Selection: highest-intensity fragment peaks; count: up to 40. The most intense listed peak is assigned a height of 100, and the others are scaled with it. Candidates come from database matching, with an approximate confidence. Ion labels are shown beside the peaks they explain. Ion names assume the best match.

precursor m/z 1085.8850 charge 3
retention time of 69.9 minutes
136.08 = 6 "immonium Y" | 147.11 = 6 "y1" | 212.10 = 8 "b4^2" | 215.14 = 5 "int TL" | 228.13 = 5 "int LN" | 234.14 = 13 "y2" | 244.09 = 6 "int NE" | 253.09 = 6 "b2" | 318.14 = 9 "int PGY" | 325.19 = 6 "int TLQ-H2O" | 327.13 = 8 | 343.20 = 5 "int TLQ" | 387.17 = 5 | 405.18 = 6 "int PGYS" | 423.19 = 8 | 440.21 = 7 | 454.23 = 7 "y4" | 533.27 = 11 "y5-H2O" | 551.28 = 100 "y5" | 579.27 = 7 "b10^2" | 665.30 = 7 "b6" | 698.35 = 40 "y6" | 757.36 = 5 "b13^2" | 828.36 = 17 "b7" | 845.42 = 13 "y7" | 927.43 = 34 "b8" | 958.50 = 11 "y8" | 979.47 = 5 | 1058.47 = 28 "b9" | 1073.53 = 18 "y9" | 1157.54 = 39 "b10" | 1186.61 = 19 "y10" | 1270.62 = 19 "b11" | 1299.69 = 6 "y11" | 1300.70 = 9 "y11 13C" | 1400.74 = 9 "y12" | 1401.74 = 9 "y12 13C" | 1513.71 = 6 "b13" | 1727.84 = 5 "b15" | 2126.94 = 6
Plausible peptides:
#1 HDLGQNYVMVLNETLQTLLDLFFPGYSK	99%
Mods: none
Molecular formula: C150H227N35O44S
Theoretical neutral mass: 3254.6322 Da
Precursor error: +0.3 ppm
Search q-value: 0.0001
Protein: E3 ubiquitin-protein ligase UHRF2 (Uhrf2, Q7TMI3)
Location: 774-801
Species: Mus musculus
Order not shown by the fragments: H1-D2, L3-G4, Q5-N6, N12-E13, T14-L15, G25-Y26

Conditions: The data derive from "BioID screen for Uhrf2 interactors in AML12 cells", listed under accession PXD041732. The biological source of the sample is Mus musculus. The sample: strain: AML12; material: hepatocyte cell line cells; genotype: doxycycline-inducible Uhrf2-BioID; treatment: doxycycline + MG-132; dose: doxycycline 10 ug/ml, MG-132 5 uM; medium: DMEM, 10% FBS, 1% penicillin/streptomycin, 50 uM biotin; extract: streptavidin pull-down of biotinylated proteins. Enzyme: trypsin. The measurements were made on Q Exactive HF.